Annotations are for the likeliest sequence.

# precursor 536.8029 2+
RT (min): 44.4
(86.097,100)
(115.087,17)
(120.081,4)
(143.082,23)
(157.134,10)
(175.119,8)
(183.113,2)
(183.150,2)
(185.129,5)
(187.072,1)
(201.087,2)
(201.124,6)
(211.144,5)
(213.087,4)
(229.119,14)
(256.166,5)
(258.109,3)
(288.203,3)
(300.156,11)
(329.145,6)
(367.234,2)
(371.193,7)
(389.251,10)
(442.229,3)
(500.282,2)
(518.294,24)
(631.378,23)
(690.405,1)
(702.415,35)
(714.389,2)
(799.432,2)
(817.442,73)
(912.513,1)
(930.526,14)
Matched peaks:
y1: 175.119
y2: 288.203
y3: 389.251
y4: 518.294
y5: 631.378
y6: 702.415
y7: 817.442
y8: 930.526
b2: 143.082
b3: 256.166
b4: 371.193
b5: 442.229
y4-H2O: 500.282
y7-H2O: 799.432
y8-H2O: 912.513
a2: 115.087
int(AI-CO): 157.134
int(AI): 185.129
int(N(+0.98)A): 187.072
int(IN(+0.98)-CO): 201.124
int(IN(+0.98)): 229.119
int(AIN(+0.98)): 300.156
immonium L/I: 86.097
Best candidate: AAIN(+0.98)ALETLR
Reliability: 99%
PTMs: deamidation on N4
Calculated mass: 1071.5924 Da
Mass error: -1.1 ppm
Share of listed intensity explained: 92%
Bonds covered: 8 of 9
Source protein: Small ribosomal subunit protein uS5 (rpsE, P73304)
Organism: Synechocystis sp.
Neutral mass: 1071.591 Da

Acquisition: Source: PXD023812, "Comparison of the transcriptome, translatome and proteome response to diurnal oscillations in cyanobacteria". Sample: Synechocystis sp. PCC 6803 substr. GT-I. Experimental condition: strain: PCC 6803 substrain GT-I; material: cells; medium: BG-11; setting: turbidostat photobioreactor, artificial day-night light regime, 7% CO2. Proteolytic enzyme: trypsin. Note that the data were acquired on Q Exactive HF with HCD fragmentation.